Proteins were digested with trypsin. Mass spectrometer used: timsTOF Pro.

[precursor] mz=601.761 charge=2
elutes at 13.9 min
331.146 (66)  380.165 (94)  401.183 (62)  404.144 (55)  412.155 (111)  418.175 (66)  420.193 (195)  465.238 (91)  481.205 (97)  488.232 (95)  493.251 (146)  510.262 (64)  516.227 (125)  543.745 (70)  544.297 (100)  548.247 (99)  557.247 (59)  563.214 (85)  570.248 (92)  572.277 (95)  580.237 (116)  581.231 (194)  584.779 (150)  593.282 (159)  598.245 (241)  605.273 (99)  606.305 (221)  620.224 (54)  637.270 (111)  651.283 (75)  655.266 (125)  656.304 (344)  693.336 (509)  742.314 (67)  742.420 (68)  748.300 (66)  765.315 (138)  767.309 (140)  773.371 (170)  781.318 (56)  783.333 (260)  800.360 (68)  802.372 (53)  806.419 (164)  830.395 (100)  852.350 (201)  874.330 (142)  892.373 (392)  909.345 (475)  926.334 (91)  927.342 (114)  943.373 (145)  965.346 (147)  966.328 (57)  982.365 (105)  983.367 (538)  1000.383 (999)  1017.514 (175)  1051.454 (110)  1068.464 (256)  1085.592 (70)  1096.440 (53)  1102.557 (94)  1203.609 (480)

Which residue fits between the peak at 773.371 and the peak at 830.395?
With a residue mass of 57.021, glycine (G) matches the gap of 57.024.

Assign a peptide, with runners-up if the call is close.
EENGPAGQC[+57.0215]GIA, confident

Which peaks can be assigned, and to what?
{"y(4)+": 420.193, "y(5)+": 548.247, "y(6)+": 605.273, "y(8)+": 773.371, "y(9)+": 830.395, "b(6)+": 598.245, "b(7)+": 655.266, "b(8)+": 783.333, "b(9)+": 943.373, "b(10)+": 1000.383, "b(6)-H2O+": 580.237, "b(6)-NH3+": 581.231, "b(7)-H2O+": 637.270, "b(8)-H2O+": 765.315, "b(9)-NH3+": 926.334, "b(10)-H2O+": 982.365, "b(10)-NH3+": 983.367, "b(11)-NH3+": 1096.440, "int. C[+57.0215]GI": 331.146}

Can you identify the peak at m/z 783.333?
The ion b(8)+ gives the peak at m/z 783.333; it corresponds to the first 8 residues (EENGPAGQ), charge 1+.

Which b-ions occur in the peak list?
b6, b7, b8, b9 and b10.

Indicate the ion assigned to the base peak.
m/z 1000.383 corresponds to b(10)+, i.e. the first 10 residues (EENGPAGQCG), charge 1+.

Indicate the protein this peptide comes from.
Peptidase C1A papain C-terminal domain-containing protein (L917_10703, W2KZW9), residues 312 to 323; the same sequence is also encoded elsewhere (other genes: 4).